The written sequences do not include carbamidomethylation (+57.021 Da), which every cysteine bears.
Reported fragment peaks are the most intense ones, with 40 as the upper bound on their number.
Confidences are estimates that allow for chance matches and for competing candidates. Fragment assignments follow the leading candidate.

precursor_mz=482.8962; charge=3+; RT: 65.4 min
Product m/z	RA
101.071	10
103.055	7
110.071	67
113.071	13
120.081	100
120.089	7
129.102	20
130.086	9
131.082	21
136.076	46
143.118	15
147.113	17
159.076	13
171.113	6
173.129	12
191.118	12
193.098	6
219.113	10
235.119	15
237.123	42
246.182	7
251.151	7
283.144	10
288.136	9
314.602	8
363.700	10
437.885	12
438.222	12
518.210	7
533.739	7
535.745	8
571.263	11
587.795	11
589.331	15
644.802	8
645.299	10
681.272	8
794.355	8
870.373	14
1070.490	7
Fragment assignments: 147.113 y(1); 870.373 y(7); 1070.490 y(9); 535.745 y(9)^2+; 571.263 y(10)^2+; 644.802 y(11)^2+; 159.076 b(2); 129.102 y(1)-H2O; 130.086 y(1)-NH3; 288.136 b(3)-H2O; 131.082 a(2); 191.118 FA-CO internal; 219.113 FA internal; 251.151 LH internal; 110.071 imm(H); 120.081 imm(F); 645.299 y(11)^2+ 13C
Peptide call: GTFASLS[Dehydrated]ELHCDK - 0.20; GTFASLSE[Dehydrated]LHCDK - 0.10; GTFASLSELHCD[Dehydrated]K - 0.05
Positional isomers that this scan does not fully resolve.

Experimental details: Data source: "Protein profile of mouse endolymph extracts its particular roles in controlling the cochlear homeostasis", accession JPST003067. Species of origin: Mus musculus. Experimental condition: strain: C57BL/6J. Proteins were subjected to digestion with trypsin. Acquisition was done on Q Exactive.